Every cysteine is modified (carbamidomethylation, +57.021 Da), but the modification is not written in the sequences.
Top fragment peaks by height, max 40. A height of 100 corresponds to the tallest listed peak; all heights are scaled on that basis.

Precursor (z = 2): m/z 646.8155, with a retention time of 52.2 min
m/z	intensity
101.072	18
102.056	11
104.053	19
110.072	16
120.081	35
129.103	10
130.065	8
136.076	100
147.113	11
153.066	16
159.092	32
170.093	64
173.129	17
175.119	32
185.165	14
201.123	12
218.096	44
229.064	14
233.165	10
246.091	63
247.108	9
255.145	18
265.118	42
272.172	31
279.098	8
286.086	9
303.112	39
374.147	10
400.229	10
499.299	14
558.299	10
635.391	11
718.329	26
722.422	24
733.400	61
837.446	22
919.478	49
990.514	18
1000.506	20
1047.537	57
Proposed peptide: NMGAWSFVQPR
Confidence in the match: 0.99
Calculated mass: 1291.6132 Da; Backbone bonds with an ion: 8 of 10; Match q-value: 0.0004; Measured neutral mass: 1291.616 Da
Peak annotations: y1 (175.119); y2 (272.172); y3 (400.229); y4 (499.299); y6 (733.400); y7 (919.478); y8 (990.514); y9 (1047.537); b2 (246.091); b3 (303.112); b4 (374.147); y2-NH3 (255.145); b2-NH3 (229.064); b3-NH3 (286.086); a2 (218.096); imm(Q) (101.072); imm(M) (104.053); imm(F) (120.081); imm(W) (159.092)

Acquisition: The digestion used trypsin. Precursor fragmentation: HCD.